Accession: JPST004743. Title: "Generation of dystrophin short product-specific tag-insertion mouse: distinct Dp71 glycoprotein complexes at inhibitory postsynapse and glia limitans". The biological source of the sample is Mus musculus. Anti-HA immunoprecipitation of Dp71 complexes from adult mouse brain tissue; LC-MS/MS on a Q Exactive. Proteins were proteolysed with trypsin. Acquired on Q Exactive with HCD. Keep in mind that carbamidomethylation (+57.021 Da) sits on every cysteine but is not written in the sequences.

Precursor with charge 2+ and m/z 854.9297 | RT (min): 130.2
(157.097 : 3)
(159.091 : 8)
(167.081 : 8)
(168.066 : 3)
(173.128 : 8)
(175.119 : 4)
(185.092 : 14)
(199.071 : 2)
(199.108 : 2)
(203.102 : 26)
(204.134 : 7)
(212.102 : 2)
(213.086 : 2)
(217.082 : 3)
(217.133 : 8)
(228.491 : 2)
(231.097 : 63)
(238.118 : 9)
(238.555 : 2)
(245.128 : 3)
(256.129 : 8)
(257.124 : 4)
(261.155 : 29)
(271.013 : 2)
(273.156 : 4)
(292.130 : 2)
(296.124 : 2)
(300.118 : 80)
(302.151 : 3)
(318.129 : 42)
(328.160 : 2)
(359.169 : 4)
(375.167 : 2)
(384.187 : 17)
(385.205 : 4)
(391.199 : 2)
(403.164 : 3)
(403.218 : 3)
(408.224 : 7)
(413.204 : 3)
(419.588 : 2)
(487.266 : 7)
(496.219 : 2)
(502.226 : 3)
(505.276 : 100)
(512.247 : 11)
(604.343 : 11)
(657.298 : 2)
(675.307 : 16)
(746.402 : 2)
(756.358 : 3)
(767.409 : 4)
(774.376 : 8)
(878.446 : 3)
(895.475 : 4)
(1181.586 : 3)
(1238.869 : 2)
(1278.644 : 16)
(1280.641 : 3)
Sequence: TESLPSAQQYVPFGGK
Match confidence: 0.99
Mods: none | Chemical formula: C77H117N19O25 | Monoisotopic mass: 1707.8468 Da | Mass error: -1.1 ppm | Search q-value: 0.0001 | Protein's organism: Mus musculus | Precursor neutral mass: 1707.845 Da
Assignments:
(157.097 : 3) PS-CO internal
(159.091 : 8) ?
(167.081 : 8) PS-H2O internal
(168.066 : 3) ?
(173.128 : 8) ?
(175.119 : 4) ?
(185.092 : 14) PS internal
(199.071 : 2) ES-H2O internal
(199.108 : 2) ?
(203.102 : 26) a2
(204.134 : 7) y2
(212.102 : 2) ?
(213.086 : 2) b2-H2O
(217.082 : 3) ES internal
(217.133 : 8) PF-CO internal
(228.491 : 2) ?
(231.097 : 63) b2
(238.118 : 9) PSA-H2O internal
(238.555 : 2) ?
(245.128 : 3) PF internal
(256.129 : 8) PSA internal
(257.124 : 4) QQ internal
(261.155 : 29) y3
(271.013 : 2) ?
(273.156 : 4) ?
(292.130 : 2) QY internal
(296.124 : 2) ?
(300.118 : 80) b3-H2O
(302.151 : 3) PFG internal
(318.129 : 42) b3
(328.160 : 2) AQQ internal
(359.169 : 4) PFGG internal
(375.167 : 2) ?
(384.187 : 17) PSAQ internal
(385.205 : 4) SLPS internal
(391.199 : 2) y4-NH3
(403.164 : 3) ?
(403.218 : 3) ?
(408.224 : 7) y4
(413.204 : 3) b4-H2O
(419.588 : 2) ?
(487.266 : 7) ?
(496.219 : 2) ?
(502.226 : 3) ?
(505.276 : 100) y5
(512.247 : 11) PSAQQ internal
(604.343 : 11) y6
(657.298 : 2) ?
(675.307 : 16) PSAQQY internal
(746.402 : 2) ?
(756.358 : 3) ?
(767.409 : 4) y7
(774.376 : 8) ?
(878.446 : 3) y8-NH3
(895.475 : 4) ?
(1181.586 : 3) y11
(1238.869 : 2) ?
(1278.644 : 16) y12
(1280.641 : 3) ?